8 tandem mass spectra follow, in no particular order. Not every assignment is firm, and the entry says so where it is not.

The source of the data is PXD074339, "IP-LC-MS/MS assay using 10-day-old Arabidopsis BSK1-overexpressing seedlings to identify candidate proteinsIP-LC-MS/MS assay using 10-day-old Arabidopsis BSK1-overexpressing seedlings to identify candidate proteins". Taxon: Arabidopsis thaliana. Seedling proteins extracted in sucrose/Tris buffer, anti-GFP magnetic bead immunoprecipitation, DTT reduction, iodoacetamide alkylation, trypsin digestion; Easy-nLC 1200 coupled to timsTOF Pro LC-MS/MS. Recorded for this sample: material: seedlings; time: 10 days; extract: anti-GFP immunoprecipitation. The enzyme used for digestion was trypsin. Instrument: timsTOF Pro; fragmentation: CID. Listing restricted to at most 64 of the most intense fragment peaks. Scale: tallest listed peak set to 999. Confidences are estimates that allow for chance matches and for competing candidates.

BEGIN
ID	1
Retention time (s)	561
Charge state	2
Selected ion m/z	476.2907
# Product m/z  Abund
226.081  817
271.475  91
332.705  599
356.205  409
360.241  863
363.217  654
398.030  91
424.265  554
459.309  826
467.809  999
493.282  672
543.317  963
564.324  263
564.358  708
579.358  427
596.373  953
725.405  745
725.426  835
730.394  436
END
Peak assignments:
360.241 → y3 +GKR
459.309 → y4 +V
596.373 → y5 +H
725.405 → y6 +E
363.217 → y6++
493.282 → b4
Peptide: ILEHVGKR
Posterior probability: 0.99
Next best: none found
Theoretical neutral mass: 950.5661 Da | Precursor error: +0.7 ppm

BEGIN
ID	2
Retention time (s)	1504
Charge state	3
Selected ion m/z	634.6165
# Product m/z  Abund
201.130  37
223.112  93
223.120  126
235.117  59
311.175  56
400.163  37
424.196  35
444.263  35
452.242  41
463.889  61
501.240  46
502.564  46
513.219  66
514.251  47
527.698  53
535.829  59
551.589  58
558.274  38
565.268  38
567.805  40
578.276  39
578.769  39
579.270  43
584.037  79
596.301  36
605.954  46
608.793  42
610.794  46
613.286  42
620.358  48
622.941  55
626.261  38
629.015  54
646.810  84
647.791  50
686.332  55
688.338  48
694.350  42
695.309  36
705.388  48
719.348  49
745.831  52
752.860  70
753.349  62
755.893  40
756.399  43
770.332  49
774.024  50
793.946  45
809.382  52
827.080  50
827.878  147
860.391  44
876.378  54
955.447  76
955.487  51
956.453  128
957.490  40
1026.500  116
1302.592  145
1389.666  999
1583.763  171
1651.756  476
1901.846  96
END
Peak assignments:
955.447 → y8
1026.500 → y9 +A
578.276 → y10++ +E
646.810 → y11++ +H
1389.666 → y12 +P
752.860 → y13++ +D
1651.756 → y14 +F
876.378 → b7
686.332 → y12-H2O++
223.112 → a2
Peptide: SYFDPHEAYGDSTKER
Posterior probability: 0.90
Next best: none found
Theoretical neutral mass: 1900.8228 Da | Precursor error: +2.6 ppm

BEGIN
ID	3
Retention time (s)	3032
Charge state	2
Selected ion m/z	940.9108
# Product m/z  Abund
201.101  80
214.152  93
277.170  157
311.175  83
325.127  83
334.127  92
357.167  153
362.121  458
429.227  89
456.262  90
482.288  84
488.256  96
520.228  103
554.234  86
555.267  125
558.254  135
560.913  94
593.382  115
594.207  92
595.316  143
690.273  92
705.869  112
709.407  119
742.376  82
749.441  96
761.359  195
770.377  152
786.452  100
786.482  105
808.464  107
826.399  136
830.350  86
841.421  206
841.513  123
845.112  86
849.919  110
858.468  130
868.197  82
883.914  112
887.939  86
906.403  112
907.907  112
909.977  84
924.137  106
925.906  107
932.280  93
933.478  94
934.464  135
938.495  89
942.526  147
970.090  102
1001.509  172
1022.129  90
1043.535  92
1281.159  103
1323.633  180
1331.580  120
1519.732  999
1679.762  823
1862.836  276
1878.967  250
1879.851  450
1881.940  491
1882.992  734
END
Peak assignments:
595.316 → y5
1519.732 → y12
1679.762 → y13 +C[+57.0215]
Peptide: NSC[+57.0215]PVC[+57.0215]YEYLFDSVK
Posterior probability: 0.60
Next best: none found

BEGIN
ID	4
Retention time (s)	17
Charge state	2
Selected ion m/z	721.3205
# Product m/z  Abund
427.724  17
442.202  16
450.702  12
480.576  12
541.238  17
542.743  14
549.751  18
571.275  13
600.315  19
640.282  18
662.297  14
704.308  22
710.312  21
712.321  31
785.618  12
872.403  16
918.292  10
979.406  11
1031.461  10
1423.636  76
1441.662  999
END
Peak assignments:
872.403 → y8
442.202 → b4
979.406 → b9
710.312 → b7-H2O
712.321 → precursor-H2O++
Peptide: [-17.0265]-QSKDQSANHNSSR
Posterior probability: 0.90
Next best: none found
Theoretical neutral mass: 1440.6342 Da | Precursor error: -5.4 ppm

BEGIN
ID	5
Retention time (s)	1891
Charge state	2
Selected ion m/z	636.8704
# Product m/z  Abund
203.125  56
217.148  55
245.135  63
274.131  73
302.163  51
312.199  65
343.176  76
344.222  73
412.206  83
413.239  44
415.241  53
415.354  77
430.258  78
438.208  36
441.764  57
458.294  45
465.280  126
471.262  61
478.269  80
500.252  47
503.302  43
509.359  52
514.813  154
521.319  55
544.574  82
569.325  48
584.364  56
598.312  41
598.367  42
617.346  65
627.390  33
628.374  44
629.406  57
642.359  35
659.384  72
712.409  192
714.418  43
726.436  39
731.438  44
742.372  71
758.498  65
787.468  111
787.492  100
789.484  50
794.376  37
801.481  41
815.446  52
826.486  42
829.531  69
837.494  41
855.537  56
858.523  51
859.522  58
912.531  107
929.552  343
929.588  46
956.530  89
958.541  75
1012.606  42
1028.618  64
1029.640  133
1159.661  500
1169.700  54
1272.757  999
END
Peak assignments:
659.384 → y6
787.468 → y7 +K
858.523 → y8 +A
929.552 → y9 +A
465.280 → y9++
1028.618 → y10 +V
514.813 → y10++
1159.661 → y11 +M
245.135 → b2 +IM
415.241 → b4 +VA
956.530 → b9
642.359 → y6-NH3
912.531 → y9-NH3
471.262 → KDNL internal
Peptide: IMVAAKDNLLGK
Posterior probability: 0.99
Next best: none found
Theoretical neutral mass: 1271.7271 Da | Precursor error: -0.7 ppm

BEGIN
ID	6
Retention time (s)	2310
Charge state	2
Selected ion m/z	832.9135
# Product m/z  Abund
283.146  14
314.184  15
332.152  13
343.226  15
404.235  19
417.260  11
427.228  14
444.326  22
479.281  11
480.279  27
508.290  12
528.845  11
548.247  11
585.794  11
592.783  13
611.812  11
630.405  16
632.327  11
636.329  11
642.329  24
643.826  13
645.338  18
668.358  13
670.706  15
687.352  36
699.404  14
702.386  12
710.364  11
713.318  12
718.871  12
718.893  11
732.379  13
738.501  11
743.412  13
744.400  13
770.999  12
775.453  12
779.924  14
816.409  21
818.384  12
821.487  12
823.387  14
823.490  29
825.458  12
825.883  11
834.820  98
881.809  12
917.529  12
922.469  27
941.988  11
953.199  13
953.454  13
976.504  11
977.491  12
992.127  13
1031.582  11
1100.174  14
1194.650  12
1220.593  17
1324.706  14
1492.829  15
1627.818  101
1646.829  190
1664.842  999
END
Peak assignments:
642.329 → y5
977.491 → y8 +YAT
332.152 → b3 +ETT
922.469 → b8
427.228 → b4-H2O
1664.842 → precursor
Peptide: ETTIKDYATYFNAK
Posterior probability: 0.90
Next best: none found
Theoretical neutral mass: 1663.8094 Da | Precursor error: +1.9 ppm

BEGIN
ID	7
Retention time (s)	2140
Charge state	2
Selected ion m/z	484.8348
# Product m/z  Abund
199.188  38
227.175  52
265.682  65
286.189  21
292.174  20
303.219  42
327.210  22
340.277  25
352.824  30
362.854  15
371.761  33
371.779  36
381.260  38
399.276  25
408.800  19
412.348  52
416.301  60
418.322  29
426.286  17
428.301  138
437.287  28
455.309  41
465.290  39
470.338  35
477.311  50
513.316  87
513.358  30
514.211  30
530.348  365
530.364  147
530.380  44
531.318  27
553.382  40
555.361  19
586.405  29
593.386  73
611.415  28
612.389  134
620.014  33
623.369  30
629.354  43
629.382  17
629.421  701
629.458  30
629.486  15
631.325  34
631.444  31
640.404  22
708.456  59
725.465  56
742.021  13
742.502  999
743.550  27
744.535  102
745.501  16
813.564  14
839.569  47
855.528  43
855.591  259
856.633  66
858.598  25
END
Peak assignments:
303.219 → y2 +KR
416.301 → y3 +L
530.348 → y4 +N
265.682 → y4++
629.421 → y5 +V
742.502 → y6 +L
371.761 → y6++
855.591 → y7 +L
428.301 → y7++
227.175 → b2 +LL
553.382 → b5 +LVN
286.189 → y2-NH3
399.276 → y3-NH3
513.316 → y4-NH3
612.389 → y5-NH3
725.465 → y6-NH3
327.210 → LVN internal
Peptide: LLLVNLKR
Posterior probability: 0.99
Next best: none found
Theoretical neutral mass: 967.6542 Da | Precursor error: +0.8 ppm

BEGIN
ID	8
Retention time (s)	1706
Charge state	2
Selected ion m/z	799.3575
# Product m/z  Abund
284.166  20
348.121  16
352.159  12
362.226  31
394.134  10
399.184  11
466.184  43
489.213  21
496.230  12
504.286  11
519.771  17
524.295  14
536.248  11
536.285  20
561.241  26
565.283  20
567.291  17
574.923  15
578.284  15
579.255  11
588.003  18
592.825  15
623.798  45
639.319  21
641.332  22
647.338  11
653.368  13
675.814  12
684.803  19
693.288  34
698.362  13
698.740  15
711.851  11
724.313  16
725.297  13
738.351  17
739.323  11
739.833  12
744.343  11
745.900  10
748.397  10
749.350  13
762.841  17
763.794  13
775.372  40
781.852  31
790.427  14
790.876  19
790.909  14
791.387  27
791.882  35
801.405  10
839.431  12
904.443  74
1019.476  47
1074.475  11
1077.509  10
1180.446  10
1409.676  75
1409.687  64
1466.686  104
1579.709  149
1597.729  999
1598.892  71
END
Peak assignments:
524.295 → y4
639.319 → y5 +D
904.443 → y7 +QH
1019.476 → y8 +D
623.798 → y10++ +NI
1409.676 → y11 +Y
1466.686 → y12 +G
466.184 → b4
579.255 → b5 +I
561.241 → b5-H2O
1597.729 → precursor
Peptide: MGYNIDQHDYSVR
Posterior probability: 0.90
Next best: none found
Theoretical neutral mass: 1596.6991 Da | Precursor error: +0.8 ppm